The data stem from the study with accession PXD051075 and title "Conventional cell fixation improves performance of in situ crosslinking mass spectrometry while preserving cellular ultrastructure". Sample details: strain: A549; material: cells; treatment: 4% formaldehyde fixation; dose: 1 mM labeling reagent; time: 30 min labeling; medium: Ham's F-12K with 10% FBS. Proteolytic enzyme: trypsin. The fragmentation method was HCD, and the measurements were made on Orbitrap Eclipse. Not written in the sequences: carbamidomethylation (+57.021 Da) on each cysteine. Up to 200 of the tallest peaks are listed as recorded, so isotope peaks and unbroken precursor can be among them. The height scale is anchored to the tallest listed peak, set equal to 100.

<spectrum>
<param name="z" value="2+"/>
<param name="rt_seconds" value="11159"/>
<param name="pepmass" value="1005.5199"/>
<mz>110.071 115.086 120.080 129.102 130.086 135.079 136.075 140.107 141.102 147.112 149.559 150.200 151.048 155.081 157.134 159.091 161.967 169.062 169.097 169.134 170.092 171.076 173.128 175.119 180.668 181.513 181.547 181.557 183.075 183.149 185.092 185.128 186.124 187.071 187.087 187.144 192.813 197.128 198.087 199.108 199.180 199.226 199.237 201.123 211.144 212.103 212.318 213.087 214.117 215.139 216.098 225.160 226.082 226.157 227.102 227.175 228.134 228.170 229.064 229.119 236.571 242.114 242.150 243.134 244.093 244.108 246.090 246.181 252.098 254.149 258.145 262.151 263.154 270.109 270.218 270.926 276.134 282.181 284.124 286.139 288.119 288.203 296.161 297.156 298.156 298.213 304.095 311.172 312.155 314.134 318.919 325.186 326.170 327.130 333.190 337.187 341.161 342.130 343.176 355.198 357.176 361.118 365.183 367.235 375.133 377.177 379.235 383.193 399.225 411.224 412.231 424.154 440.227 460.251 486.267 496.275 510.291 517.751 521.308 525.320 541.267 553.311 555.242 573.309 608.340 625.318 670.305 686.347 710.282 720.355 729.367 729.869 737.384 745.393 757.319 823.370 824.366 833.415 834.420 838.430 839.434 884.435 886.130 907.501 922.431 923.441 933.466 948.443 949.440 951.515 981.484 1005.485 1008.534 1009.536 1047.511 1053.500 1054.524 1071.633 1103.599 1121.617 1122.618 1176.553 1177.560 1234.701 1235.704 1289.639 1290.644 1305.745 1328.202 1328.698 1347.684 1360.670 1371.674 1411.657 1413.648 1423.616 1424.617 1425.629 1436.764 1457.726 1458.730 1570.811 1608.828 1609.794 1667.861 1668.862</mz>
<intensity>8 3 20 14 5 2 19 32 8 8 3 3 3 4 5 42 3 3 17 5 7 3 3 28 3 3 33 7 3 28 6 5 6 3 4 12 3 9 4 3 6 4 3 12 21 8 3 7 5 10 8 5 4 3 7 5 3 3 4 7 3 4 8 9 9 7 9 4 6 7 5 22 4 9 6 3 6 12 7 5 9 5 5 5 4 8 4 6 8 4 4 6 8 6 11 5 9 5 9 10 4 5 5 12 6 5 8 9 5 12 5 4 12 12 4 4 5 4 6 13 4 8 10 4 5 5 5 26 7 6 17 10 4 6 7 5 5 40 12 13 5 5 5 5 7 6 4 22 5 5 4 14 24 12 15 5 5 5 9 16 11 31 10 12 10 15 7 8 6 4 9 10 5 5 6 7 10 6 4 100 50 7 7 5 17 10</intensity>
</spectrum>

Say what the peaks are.
175.119,y1
460.251,y4
686.347,y6
833.415,y7
948.443,y8
1047.511,y9
1176.553,y10
1289.639,y11
1360.670,y12
1457.726,y13
729.367,y13++
1570.811,y14
1667.861,y15
343.176,b3
440.227,b4
553.311,b5
720.355,y13-H2O++
129.102,a2
412.231,a4
525.320,a5
282.181,internal LPA
284.124,internal PEG
286.139,internal GID
341.161,internal GWP
379.235,internal PLPA
411.224,internal PAIE
510.291,internal PAIEV
625.318,internal PAIEVD
120.080,F immonium
159.091,W immonium
729.869,y13++ M+1
834.420,y7 M+1
949.440,y8 M+1
1177.560,y10 M+1
1290.644,y11 M+1
1458.730,y13 M+1
1668.862,y15 M+1

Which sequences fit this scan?
VGWPLPAIEVDFPEGIDR [0.99]

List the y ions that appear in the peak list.
y1, y4, y6, y7, y8, y9, y10, y11, y12, y13, y14 and y15.

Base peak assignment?
mz=1457.726; ion=y13; description=the last 13 residues (PAIEVDFPEGIDR), charge 1+

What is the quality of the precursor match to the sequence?
-0.3 ppm, based on a calculated m/z of 1005.5202.